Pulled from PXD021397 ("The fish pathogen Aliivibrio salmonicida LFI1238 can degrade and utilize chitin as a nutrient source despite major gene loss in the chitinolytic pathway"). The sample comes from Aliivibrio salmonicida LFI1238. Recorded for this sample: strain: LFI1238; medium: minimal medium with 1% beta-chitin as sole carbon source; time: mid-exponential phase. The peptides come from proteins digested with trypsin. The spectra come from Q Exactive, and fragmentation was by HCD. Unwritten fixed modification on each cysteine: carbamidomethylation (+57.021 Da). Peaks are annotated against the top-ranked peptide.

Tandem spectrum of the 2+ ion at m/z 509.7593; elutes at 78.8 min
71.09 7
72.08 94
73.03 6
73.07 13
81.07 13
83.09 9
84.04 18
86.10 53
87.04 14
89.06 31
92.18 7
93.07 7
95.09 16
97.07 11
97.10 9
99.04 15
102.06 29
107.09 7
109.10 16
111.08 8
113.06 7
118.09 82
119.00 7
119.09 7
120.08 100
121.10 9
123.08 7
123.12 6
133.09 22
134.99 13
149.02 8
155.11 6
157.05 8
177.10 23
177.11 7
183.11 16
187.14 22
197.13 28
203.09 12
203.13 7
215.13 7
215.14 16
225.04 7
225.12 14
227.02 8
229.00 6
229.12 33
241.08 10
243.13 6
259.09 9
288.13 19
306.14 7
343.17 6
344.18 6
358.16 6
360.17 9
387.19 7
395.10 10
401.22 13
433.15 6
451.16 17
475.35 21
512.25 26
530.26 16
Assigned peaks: {"y(1) +V": 118.09, "b(2) +[Gln->pyro-Glu]-QL": 225.12, "b(5) +GFT": 530.26, "y(2)-18": 229.12, "y(3)-18": 358.16, "b(5)-18": 512.25, "a(1)": 84.04, "a(2)": 197.13, "int(TI-28)": 187.14, "int(TI)": 215.14, "int(EE-18)": 241.08, "int(IE)": 243.13, "int(EE)": 259.09, "int(GFT-18)": 288.13, "int(GFT)": 306.14, "int(TIE)": 344.18, "imm(V)": 72.08, "imm(L/I)": 86.10, "imm(E)": 102.06, "imm(F)": 120.08}
Best candidate: [Gln->pyro-Glu]-QLGFTIEEV
Conf.: 90%
Could also be: none close
Formula: C47H71N9O16
Calculated mass: 1017.5019 Da
Mass error: +2.1 ppm
Share of listed intensity explained: 56%
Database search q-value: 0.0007
Taxon: Aliivibrio salmonicida
Neutral mass: 1017.504 Da
Stretches of unproven order: Q1-L2, G3-T5, I6-E8